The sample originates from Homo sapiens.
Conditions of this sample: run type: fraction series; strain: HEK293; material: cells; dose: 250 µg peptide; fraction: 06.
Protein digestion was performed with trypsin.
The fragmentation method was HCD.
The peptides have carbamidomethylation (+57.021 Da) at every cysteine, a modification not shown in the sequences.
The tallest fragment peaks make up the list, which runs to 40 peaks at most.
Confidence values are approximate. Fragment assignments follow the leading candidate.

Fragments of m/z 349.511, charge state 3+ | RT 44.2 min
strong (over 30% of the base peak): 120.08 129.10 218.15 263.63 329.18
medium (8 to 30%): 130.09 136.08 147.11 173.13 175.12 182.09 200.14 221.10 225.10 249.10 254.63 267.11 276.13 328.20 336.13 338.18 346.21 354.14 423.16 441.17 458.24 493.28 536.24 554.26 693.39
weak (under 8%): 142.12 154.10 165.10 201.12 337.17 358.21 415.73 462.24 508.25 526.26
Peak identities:
y1 +K 147.11
y2 +A 218.15
y3 +Q 346.21
y4 +F 493.28
y6 +SL 693.39
y7++ +H 415.73
b3 +SEH 354.14
b4 +S 441.17
b5 +L 554.26
y1-H2O 129.10
y1-NH3 130.09
y2-H2O 200.14
y2-NH3 201.12
y3-H2O 328.20
y3-NH3 329.18
b3-H2O 336.13
b4-H2O 423.16
b5-H2O 536.24
a5 526.26
int. HS 225.10
int. EH-H2O 249.10
int. EH 267.11
int. FQ 276.13
int. HSL 338.18
immonium F 120.08
Best candidate: SEHSLFQAK, 0.99
Elemental formula: C46H71N13O15
Calculated monoisotopic mass: 1045.5193 Da
Intensity explained: 78%
Backbone bonds with an ion: 7 of 8
Species: Homo sapiens
Precursor neutral mass: 1045.511 Da